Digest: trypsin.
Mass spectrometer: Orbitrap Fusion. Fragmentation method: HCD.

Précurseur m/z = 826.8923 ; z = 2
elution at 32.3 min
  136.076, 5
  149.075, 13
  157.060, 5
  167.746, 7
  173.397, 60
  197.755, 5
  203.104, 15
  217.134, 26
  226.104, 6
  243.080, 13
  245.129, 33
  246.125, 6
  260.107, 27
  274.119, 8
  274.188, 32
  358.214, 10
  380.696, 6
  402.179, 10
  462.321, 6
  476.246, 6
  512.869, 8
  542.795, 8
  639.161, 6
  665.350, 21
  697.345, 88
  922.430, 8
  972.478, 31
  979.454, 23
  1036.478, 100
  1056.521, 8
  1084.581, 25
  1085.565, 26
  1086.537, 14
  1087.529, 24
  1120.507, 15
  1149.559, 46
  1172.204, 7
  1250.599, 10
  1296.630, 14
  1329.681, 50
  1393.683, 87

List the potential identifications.
MQPFLGGGEM(ox)ISDVR - 0.99

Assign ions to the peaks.
217.134 (int PF-CO), 243.080 (b_2-NH3), 245.129 (int PF), 260.107 (b_2), 274.188 (y_2), 358.214 (int PFL), 476.246 (y_4), 665.350 (y_13-CH4SO 2+), 697.345 (y_13 2+), 922.430 (y_8), 972.478 (y_10-CH4SO), 979.454 (y_9), 1036.478 (y_10), 1085.565 (y_11-CH4SO), 1149.559 (y_11), 1296.630 (y_12), 1329.681 (y_13-CH4SO), 1393.683 (y_13)

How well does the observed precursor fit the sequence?
Theoretical m/z = 826.8922, thus error = +0.1 ppm.

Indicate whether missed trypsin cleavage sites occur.
Missed cleavages: none.

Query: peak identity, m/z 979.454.
m/z 979.454 is due to y_9, that is, the last 9 residues (GGEMISDVR), charge 1+.

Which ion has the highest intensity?
m/z 1036.478 is identified as y_10, representing the last 10 residues (GGGEMISDVR), charge 1+.